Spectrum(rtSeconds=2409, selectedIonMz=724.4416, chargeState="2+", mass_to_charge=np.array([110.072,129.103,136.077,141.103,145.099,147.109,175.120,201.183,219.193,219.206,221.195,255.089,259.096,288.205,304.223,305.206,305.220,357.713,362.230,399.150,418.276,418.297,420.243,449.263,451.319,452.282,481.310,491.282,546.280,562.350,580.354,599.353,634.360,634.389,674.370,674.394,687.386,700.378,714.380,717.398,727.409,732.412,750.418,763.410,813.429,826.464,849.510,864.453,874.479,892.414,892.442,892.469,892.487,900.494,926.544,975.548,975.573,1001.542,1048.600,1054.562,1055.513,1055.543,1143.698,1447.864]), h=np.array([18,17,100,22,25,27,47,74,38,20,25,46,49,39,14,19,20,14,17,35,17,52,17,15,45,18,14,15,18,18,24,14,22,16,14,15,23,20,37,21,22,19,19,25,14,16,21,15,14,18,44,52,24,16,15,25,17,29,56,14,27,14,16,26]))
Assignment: [+304.2054]-FFDVLAK[+304.2054]
Conf.: 0.90
Alternatives: none in contention
Neutral mass: 1446.869 Da
Identified fragments:
  451.319 y1+
  452.282 b1+
  599.353 b2+
  714.380 b3+
  926.544 b5+

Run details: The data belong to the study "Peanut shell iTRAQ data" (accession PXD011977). The sample was taken from Arachis hypogaea. Conditions of this sample: run type: fraction series; material: shell; extract: high-pH reversed-phase peptide fraction; itraq channels: mixed treatment conditions. Digestion protease: trypsin. The measurements were made on TripleTOF 5600.